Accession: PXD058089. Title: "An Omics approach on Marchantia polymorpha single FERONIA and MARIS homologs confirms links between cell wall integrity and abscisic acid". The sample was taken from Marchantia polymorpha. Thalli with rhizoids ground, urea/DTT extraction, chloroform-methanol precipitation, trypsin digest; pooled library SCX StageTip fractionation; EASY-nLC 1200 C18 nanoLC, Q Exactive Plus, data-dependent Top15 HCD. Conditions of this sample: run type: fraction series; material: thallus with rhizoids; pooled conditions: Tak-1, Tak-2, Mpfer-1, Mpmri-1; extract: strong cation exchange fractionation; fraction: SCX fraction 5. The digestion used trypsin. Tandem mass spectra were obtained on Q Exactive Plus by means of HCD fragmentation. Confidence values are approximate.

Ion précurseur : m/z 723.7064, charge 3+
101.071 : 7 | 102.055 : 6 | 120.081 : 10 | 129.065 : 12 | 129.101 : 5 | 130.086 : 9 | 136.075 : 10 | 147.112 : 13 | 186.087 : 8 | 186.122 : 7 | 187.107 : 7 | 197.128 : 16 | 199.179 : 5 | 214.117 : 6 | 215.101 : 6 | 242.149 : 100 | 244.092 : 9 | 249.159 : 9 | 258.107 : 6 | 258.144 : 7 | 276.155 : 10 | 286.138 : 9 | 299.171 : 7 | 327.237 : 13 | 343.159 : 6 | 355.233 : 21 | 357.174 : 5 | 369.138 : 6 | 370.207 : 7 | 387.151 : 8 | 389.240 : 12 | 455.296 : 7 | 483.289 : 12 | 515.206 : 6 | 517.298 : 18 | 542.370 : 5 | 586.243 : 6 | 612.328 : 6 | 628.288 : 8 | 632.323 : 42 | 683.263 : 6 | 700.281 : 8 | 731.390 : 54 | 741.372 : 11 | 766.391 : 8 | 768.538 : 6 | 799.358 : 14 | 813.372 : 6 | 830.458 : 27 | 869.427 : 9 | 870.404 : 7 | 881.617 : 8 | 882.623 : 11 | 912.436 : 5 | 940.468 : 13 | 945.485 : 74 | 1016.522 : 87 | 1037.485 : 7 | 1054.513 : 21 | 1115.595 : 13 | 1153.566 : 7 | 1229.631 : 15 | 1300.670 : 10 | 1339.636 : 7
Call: GALLGAEEQANVADVVDQLEK (99%)
Modified residues: none
Error: +0.6 ppm
Intensity explained: 81%
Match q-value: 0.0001
Protein's organism: Marchantia polymorpha
Measured neutral mass: 2168.097 Da
Residues whose order the peaks leave open: G1-A2, G5-A6
Fragment ions:
a2+	101.071
imm E	102.055
b2+	129.065
y1-H2O+	129.101
y1-NH3+	130.086
y1+	147.112
AN internal	186.087
NV-CO internal	186.122
DV-CO internal	187.107
NV internal	214.117
DV internal	215.101
b3+	242.149
DQ internal	244.092
EQ internal	258.107
y2-H2O+	258.144
y2+	276.155
VAD internal	286.138
a4+	327.237
VDQ internal	343.159
b4+	355.233
DQL internal	357.174
EEQ-H2O internal	369.138
EEQ internal	387.151
y3+	389.240
a6+	455.296
b6+	483.289
y4+	517.298
b7+	612.328
y5+	632.323
y6+	731.390
b8+	741.372
y7+	830.458
b9+	869.427
b10+	940.468
y8+	945.485
y9+	1016.522
b11-NH3+	1037.485
b11+	1054.513
y10+	1115.595
y11+	1229.631
y12+	1300.670
b14+	1339.636